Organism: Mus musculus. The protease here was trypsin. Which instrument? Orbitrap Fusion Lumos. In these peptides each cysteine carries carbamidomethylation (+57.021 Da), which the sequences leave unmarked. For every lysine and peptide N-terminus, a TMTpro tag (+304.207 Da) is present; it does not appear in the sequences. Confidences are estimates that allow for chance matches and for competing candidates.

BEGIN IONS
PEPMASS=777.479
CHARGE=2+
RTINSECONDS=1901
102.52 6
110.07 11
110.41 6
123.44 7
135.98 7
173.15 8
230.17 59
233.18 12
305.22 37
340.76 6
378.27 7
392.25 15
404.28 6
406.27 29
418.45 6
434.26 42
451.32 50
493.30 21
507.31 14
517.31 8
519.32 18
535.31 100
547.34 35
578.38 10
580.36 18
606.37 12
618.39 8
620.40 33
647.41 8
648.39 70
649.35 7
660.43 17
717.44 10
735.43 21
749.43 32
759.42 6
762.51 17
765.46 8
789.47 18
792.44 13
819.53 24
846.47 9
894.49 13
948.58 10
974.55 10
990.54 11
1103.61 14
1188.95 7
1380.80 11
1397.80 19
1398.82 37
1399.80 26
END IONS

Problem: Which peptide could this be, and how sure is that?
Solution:
1. STIEGPTIK (prob. 99%)

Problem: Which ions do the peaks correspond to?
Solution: 305.22: cleaved tag, 392.25: b1, 451.32: y1, 493.30: b2, 578.38: a3, 606.37: b3, 735.43: b4, 762.51: y4, 792.44: b5, 819.53: y5, 948.58: y6, 990.54: b7, 1103.61: b8

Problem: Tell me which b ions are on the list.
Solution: b1, b2, b3, b4, b5, b7 and b8.

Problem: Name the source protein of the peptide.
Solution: Structural maintenance of chromosomes flexible hinge domain-containing protein 1 (Smchd1, Q6P5D8), residues 1351 to 1359.